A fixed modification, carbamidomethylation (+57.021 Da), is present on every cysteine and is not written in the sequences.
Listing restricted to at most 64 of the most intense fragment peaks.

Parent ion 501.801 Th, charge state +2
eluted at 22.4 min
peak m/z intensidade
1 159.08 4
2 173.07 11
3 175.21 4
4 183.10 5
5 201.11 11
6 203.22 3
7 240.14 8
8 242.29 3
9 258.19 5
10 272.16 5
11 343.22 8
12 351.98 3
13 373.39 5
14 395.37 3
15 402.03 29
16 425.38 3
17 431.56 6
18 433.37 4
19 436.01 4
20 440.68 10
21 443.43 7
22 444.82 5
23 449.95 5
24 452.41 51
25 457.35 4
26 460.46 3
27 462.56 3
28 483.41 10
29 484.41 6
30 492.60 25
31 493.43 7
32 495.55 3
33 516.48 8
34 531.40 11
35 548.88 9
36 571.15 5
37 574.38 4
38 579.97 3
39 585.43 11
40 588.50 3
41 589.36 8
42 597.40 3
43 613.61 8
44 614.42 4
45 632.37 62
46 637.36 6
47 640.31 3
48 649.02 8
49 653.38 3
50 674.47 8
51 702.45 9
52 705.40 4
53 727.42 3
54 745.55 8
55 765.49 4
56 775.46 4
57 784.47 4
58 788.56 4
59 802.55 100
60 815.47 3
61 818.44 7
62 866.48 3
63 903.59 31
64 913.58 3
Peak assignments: y4 (531.40) | y5 +T (632.37) | y6 +I (745.55) | y7 +G (802.55) | y7++ (402.03) | y8 +T (903.59) | y8++ (452.41) | b2 +VT (201.11) | b3 +G (258.19) | y6-H2O (727.42) | y7-H2O (784.47) | b2-H2O (183.10) | b3-H2O (240.14) | a2 (173.07)
Peptide: VTGITEVRK
Posterior probability: 99%
PTMs: none | Chemical formula: C43H79N13O14 | Calculated monoisotopic mass: 1001.5869 Da | Measured neutral mass: 1001.587 Da | Order not fixed by the main ion series: E6-K9

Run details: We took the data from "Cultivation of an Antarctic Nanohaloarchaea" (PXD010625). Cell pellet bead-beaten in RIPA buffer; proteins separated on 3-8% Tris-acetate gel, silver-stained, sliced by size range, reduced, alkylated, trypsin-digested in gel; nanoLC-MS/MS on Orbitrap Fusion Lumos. The sample: run type: fraction series; organism: Candidatus Nanohaloarchaeum antarcticus with Halorubrum lacusprofundi (enrichment co-culture); material: cells (whole cell protein extract); extract: SDS-PAGE gel slice, in-gel trypsin digest; fraction: gel slice 95-175 kDa. Protease for the digest: trypsin. Instrument of acquisition: Orbitrap Fusion Lumos. Fragment m/z values are accurate only to about 0.5.